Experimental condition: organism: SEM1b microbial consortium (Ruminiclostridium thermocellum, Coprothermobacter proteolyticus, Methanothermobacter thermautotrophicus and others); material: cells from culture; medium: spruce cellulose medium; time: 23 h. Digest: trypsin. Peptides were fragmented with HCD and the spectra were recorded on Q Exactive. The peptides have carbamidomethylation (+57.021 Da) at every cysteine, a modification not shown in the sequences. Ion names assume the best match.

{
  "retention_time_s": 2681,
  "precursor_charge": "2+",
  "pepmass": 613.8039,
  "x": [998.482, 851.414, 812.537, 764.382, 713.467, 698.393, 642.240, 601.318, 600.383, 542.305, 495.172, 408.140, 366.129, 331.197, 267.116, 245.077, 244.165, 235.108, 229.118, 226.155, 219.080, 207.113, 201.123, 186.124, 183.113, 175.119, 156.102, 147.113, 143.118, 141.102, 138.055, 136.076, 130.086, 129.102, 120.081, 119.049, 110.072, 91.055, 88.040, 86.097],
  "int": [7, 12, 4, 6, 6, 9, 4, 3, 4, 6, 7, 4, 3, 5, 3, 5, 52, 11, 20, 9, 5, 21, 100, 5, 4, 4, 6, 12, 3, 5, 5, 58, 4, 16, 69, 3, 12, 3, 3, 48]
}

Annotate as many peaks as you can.
147.113 → y1 +K
244.165 → y2 +P
601.318 → y5 +DEI
764.382 → y6 +Y
851.414 → y7 +S
998.482 → y8 +F
229.118 → b2 +DI
129.102 → y1-H2O
130.086 → y1-NH3
226.155 → y2-H2O
88.040 → a1
201.123 → a2
207.113 → int(FS-CO)
235.108 → int(FS)
245.077 → int(DE)
366.129 → int(SYD)
408.140 → int(YDE)
495.172 → int(SYDE)
86.097 → immonium L/I
120.081 → immonium F
136.076 → immonium Y

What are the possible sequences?
1) DIFSYDEIPK, very strong, 99%

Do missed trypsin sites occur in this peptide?
Zero missed sites.

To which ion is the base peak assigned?
m/z 201.123 is due to a2, that is, the first 2 residues (DI), charge 1+, minus CO.